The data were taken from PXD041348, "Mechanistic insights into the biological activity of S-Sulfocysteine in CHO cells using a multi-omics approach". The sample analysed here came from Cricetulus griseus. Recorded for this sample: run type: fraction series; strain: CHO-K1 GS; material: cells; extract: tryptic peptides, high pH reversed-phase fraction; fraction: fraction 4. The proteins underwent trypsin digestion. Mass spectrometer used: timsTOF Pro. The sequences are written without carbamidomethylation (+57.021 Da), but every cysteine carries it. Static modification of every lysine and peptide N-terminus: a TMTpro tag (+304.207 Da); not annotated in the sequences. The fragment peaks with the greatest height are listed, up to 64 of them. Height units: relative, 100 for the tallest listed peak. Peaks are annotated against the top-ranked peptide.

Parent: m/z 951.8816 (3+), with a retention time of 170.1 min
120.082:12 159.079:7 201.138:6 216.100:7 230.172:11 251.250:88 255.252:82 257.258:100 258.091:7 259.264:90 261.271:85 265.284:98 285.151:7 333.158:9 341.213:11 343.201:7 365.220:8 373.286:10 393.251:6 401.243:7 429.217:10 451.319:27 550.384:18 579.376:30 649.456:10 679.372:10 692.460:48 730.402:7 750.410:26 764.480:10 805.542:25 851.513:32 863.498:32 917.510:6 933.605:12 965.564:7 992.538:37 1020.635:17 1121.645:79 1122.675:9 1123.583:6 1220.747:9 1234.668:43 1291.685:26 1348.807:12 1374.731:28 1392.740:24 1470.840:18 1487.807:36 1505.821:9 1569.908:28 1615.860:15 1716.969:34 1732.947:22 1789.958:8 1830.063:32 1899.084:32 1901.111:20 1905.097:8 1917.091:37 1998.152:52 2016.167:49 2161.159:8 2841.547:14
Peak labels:
m/z 451.319: y1
m/z 579.376: y2
m/z 679.372: b3
m/z 692.460: y3
m/z 750.410: b4
m/z 805.542: y4
m/z 863.498: b5
m/z 933.605: y5
m/z 992.538: b6
m/z 1020.635: y6
m/z 1220.747: y8
m/z 1234.668: b8
m/z 1291.685: b9
m/z 1348.807: y9
m/z 1374.731: b10-18
m/z 1392.740: b10
m/z 1487.807: b11-18
m/z 1505.821: b11
m/z 1615.860: b12-18
m/z 1732.947: b13
Best candidate: CLTALEELGTLQVTSQILQK (prob. 99%)
Mods: only the fixed ones | Chemical formula: C113[13C]14H219N27[15N]4O39S | Calculated mass: 2852.6178 Da | Precursor error: +1.8 ppm | Share of listed intensity explained: 29% | Cleavages seen: 16 of 19 | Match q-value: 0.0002 | Observed mass: 2852.623 Da | Order taken from the database: C1-T3, E7-L8